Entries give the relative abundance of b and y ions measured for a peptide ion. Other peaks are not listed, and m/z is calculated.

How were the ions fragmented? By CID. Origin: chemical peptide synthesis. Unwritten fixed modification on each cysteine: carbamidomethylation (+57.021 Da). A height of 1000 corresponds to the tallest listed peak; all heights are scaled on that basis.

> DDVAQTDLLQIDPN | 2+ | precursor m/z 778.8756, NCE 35
[
230.114=130 [y2]
231.061=10 [b2]
330.130=40 [b3]
345.140=530 [y3]
401.167=40 [b4]
458.225=60 [y4]
529.225=100 [b5]
586.283=450 [y5]
630.273=100 [b6]
699.367=250 [y6]
745.300=160 [b7]
812.451=90 [y7]
858.384=170 [b8]
927.478=120 [y8]
971.468=450 [b9]
1028.526=210 [y9]
1099.527=210 [b10]
1156.584=90 [y10]
1212.611=1000 [b11]
1227.622=90 [y11]
1326.690=20 [y12]
1327.638=320 [b12]
]

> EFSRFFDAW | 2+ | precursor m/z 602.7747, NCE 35
[
205.097=877 [y1]
276.134=193 [y2]
277.118=53 [b2]
364.150=18 [b3]
391.161=193 [y3]
407.698=18 [b6 2+]
421.203=18 [y6 2+]
465.211=228 [b7 2+]
500.730=579 [b8 2+]
520.251=140 [b4]
538.230=193 [y4]
667.320=35 [b5]
685.298=53 [y5]
814.388=211 [b6]
928.431=123 [y7]
929.415=175 [b7]
1000.452=1000 [b8]
1075.500=35 [y8]
]

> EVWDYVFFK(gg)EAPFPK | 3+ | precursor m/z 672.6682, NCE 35
[
229.118=33 [b2]
244.166=100 [y2]
391.234=33 [y3]
465.756=583 [y7 2+]
488.287=567 [y4]
530.225=33 [b4]
539.290=1000 [y8 2+]
559.324=300 [y5]
612.824=849 [y9 2+]
662.358=383 [y10 2+]
688.366=400 [y6]
743.890=317 [y11 2+]
792.356=50 [b6]
801.404=517 [y12 2+]
886.920=33 [b13 2+]
894.443=467 [y13 2+]
943.977=33 [y14 2+]
1086.493=17 [b8]
]

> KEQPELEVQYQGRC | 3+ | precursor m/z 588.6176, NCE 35
[
179.048=50 [y1]
258.145=20 [b2]
260.618=30 [y4 2+]
335.150=50 [y2]
342.150=230 [y5 2+]
363.195=20 [b6 2+]
386.203=220 [b3]
392.171=610 [y3]
406.179=170 [y6 2+]
427.716=90 [b7 2+]
455.714=170 [y7 2+]
477.251=300 [b8 2+]
483.256=10 [b4]
520.230=590 [y4]
541.280=340 [b9 2+]
576.777=70 [y9 2+]
612.299=80 [b5]
622.812=660 [b10 2+]
683.293=900 [y5]
686.841=390 [b11 2+]
689.825=350 [y11 2+]
715.352=70 [b12 2+]
725.383=160 [b6]
753.854=10 [y12 2+]
793.402=1000 [b13 2+]
811.352=340 [y6]
818.375=20 [y13 2+]
854.425=460 [b7]
910.420=50 [y7]
953.494=190 [b8]
1039.463=20 [y8]
1081.552=130 [b9]
1244.616=30 [b10]
]

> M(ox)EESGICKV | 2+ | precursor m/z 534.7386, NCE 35
[
246.181=250 [y2]
260.152=31 [y4 2+]
277.085=266 [b2]
288.662=234 [y5 2+]
406.212=1000 [y3]
461.221=31 [y8 2+]
476.199=172 [b8 2+]
493.160=234 [b4]
519.296=94 [y4]
550.181=47 [b5]
576.317=250 [y5]
663.349=906 [y6]
792.392=547 [y7]
823.296=531 [b7]
921.435=62 [y8]
951.391=62 [b8]
]

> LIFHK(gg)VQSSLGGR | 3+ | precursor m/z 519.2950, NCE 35
[
175.119=50 [y1]
227.175=230 [b2]
232.140=30 [y2]
245.143=10 [y5 2+]
288.659=20 [y6 2+]
289.162=560 [y3]
352.688=100 [y7 2+]
374.244=40 [b3]
377.224=50 [b5 2+]
402.246=400 [y4]
426.758=720 [b6 2+]
489.278=410 [y5]
490.787=1000 [b7 2+]
511.303=90 [b4]
534.303=210 [b8 2+]
576.310=960 [y6]
577.819=550 [b9 2+]
591.821=100 [y10 2+]
634.362=580 [b10 2+]
662.872=40 [b11 2+]
665.355=830 [y11 2+]
691.383=40 [b12 2+]
704.369=440 [y7]
721.897=120 [y12 2+]
753.441=40 [b5]
803.437=20 [y8]
852.509=130 [b6]
980.568=30 [b7]
]

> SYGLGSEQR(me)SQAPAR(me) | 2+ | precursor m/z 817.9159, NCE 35
[
308.124=190 [b3]
357.224=320 [y3]
407.238=70 [y7 2+]
421.208=40 [b4]
428.262=180 [y4]
471.267=1000 [y8 2+]
478.230=30 [b5]
496.743=50 [b9 2+]
535.789=50 [y9 2+]
540.259=40 [b10 2+]
556.320=140 [y5]
565.262=20 [b6]
579.305=180 [y10 2+]
604.289=30 [b11 2+]
607.815=160 [y11 2+]
639.807=40 [b12 2+]
643.352=770 [y6]
664.357=100 [y12 2+]
688.334=70 [b13 2+]
692.868=220 [y13 2+]
694.304=50 [b7]
723.852=190 [b14 2+]
774.400=130 [y14 2+]
941.528=50 [y8]
992.480=170 [b9]
1070.570=20 [y9]
1079.512=160 [b10]
1157.602=20 [y10]
1207.570=250 [b11]
1278.607=840 [b12]
1375.660=30 [b13]
1446.697=570 [b14]
]

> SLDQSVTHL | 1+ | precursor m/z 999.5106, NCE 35
[
370.208=270 [y3]
444.209=40 [b4]
469.277=100 [y4]
531.241=60 [b5]
556.309=150 [y5]
630.309=40 [b6]
684.367=290 [y6]
731.357=150 [b7]
799.394=200 [y7]
868.416=1000 [b8]
]

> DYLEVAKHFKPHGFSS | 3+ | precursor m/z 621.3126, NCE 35
[
193.082=10 [y2]
279.098=140 [b2]
316.145=10 [y6 2+]
392.182=60 [b3]
453.727=30 [y8 2+]
478.745=20 [b8 2+]
521.224=60 [b4]
522.257=200 [y9 2+]
534.231=70 [y5]
552.280=50 [b9 2+]
586.304=500 [y10 2+]
631.283=90 [y6]
664.854=20 [b11 2+]
671.357=260 [y12 2+]
691.330=30 [b6]
733.383=140 [b12 2+]
735.878=630 [y13 2+]
759.378=70 [y7]
761.894=60 [b13 2+]
792.420=1000 [y14 2+]
819.425=40 [b7]
835.428=210 [b14 2+]
873.952=10 [y15 2+]
878.944=70 [b15 2+]
906.447=60 [y8]
1043.506=50 [y9]
]